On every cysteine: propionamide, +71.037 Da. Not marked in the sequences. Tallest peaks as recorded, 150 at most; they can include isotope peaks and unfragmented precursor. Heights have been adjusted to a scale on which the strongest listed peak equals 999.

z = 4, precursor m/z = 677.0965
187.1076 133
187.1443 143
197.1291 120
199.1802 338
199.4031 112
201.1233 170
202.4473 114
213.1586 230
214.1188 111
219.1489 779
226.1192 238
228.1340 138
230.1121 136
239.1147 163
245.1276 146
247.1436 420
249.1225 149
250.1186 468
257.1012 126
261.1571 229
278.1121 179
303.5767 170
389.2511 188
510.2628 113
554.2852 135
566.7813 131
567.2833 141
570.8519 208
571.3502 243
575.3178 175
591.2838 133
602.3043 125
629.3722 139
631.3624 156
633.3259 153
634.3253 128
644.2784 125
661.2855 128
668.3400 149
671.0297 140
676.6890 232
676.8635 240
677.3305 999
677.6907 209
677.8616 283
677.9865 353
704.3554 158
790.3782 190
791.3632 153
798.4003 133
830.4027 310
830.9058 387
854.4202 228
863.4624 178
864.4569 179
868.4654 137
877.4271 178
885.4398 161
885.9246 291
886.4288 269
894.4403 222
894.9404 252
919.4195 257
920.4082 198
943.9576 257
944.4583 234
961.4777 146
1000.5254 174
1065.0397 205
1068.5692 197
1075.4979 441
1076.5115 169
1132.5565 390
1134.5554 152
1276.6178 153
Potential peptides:
1. VFTTQELVQAFTHAPAM(+15.99)LEADKGGK, probability 0.99
PTMs: oxidation on M17
Theoretical neutral mass: 2704.3531 Da
Share of listed intensity explained: 36%
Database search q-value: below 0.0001
Stretches of unproven order: V1-F2, T3-Q5, A10-H13, P15-L18, A20-D21, G23-K25
Fragment ions: y2-17 = 187.1076, a2 = 219.1489, b2 = 247.1436, y3 = 261.1571, y4 = 389.2511, y11(2+) = 566.7813, y11(2+) isotope = 567.2833, y6 = 575.3178, y12(2+) = 602.3043, y7 = 704.3554, y16(2+) = 830.4027, y16(2+) isotope = 830.9058, y17-18(2+) = 885.4398, y17-17(2+) = 885.9246, y17-17(2+) isotope = 886.4288, y17(2+) = 894.4403, y17(2+) isotope = 894.9404, y18(2+) = 943.9576, y18(2+) isotope = 944.4583, y19(2+) = 1000.5254, y20(2+) = 1065.0397, y11-64 = 1068.5692, y11 = 1132.5565

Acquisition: The origin of the sample is Bos taurus. The sample: strain: German Holstein; material: kidney cortex and medulla; medium: total mixed ration, 15% crude protein. Digestion protease: trypsin. Instrument for these spectra: Q Exactive HF.